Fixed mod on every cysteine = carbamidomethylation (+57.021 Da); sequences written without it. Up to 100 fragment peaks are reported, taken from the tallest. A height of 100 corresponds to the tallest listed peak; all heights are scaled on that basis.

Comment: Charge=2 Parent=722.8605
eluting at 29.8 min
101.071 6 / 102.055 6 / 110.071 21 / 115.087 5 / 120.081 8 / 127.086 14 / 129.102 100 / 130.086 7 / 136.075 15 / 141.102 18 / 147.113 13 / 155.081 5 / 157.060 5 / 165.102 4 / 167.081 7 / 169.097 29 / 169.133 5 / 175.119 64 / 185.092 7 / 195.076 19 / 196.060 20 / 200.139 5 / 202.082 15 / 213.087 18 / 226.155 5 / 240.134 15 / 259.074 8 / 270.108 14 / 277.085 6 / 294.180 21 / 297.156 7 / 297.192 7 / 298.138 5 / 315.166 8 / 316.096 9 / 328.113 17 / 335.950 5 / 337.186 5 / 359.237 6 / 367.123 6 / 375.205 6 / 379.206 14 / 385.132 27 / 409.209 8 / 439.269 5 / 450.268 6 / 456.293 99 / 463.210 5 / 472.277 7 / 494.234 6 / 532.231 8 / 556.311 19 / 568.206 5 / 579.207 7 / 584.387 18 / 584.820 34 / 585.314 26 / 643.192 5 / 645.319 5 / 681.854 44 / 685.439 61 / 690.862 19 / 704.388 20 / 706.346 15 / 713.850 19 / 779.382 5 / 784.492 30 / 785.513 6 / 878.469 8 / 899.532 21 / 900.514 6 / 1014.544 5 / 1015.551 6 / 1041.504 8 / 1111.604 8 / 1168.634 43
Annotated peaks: 175.119 (y1), 359.237 (y3), 456.293 (y4), 584.387 (y5), 685.439 (y6), 784.492 (y7), 899.532 (y8), 450.268 (y8++), 1014.544 (y9), 1111.604 (y10), 556.311 (y10++), 1168.634 (y11), 584.820 (y11++), 277.085 (b2), 439.269 (y4-NH3), 213.087 (b2-CH4SO), 259.074 (b2-H2O), 270.108 (b3-CH4SO), 316.096 (b3-H2O), 643.192 (b6-H2O), 102.055 (a1), 690.862 (prec-CH4SO++), 713.850 (prec-H2O++), 297.192 (int KPA), 328.113 (int PDD), 385.132 (int GPDD), 1015.551 (y9 isotope)
Possible sequences:
1) EM(ox)GPDDVTKPAIR: confident, 99%
Molecular formula: C60H101N17O22S
Explained intensity: 49%
Bond coverage: 10 of 12
Protein's organism: Dreissena polymorpha
Neutral mass: 1443.706 Da
Order not fixed by the main ion series: E1-M2, A11-I12

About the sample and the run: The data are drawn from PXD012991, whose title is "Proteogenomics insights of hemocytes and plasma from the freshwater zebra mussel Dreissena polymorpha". Sampled organism(s): Dreissena polymorpha. Digestion was done with trypsin. MS/MS acquired on Q Exactive.